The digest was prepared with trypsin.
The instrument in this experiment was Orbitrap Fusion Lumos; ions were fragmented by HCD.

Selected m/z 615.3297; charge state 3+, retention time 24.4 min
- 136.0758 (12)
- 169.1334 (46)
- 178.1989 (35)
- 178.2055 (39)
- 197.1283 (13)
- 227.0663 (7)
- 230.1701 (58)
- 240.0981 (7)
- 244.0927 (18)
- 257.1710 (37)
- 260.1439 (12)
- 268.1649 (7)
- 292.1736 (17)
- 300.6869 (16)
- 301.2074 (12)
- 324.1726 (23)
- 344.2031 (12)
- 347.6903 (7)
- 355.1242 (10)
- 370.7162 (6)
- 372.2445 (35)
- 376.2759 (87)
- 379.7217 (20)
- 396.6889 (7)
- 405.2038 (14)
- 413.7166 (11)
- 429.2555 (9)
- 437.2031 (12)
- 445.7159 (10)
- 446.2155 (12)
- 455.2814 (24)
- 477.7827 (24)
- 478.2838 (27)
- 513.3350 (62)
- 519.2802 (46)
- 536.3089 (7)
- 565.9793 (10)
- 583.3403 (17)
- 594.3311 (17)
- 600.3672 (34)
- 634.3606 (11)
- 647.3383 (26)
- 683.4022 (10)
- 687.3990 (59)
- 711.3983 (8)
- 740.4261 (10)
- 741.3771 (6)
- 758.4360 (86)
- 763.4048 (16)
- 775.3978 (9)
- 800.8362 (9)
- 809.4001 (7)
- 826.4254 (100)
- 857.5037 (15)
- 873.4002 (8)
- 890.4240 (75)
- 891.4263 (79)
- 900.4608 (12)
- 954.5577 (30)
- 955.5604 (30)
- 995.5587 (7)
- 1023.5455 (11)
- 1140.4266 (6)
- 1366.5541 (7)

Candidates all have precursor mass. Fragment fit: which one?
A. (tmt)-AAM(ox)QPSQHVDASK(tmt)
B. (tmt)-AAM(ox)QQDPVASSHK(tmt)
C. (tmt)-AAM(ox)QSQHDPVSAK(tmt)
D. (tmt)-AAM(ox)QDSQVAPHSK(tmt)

B.

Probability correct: 99%
Peak assignments:
826.4254,b6-CH4SO
376.2759,y1
758.4360,y5
891.4263,b6+i
890.4240,b6
513.3350,y2
687.3990,y4
230.1701,intact tag
169.1334,internal PV-CO
519.2802,b3
257.1710,y2²⁺
372.2445,b2
600.3672,y3
955.5604,y7+i
954.5577,y7
478.2838,y7²⁺+i
647.3383,b4
455.2814,b3-CH4SO
477.7827,y7²⁺
379.7217,y5²⁺
244.0927,internal QD
292.1736,y3-NH3²⁺
583.3403,y3-NH3
300.6869,y3²⁺
857.5037,y6
197.1283,internal PV
301.2074,b1
344.2031,y4²⁺
740.4261,y5-H2O
429.2555,y6²⁺
775.3978,b5
873.4002,b6-NH3
711.3983,b5-CH4SO
268.1649,internal PVA
370.7162,y5-H2O²⁺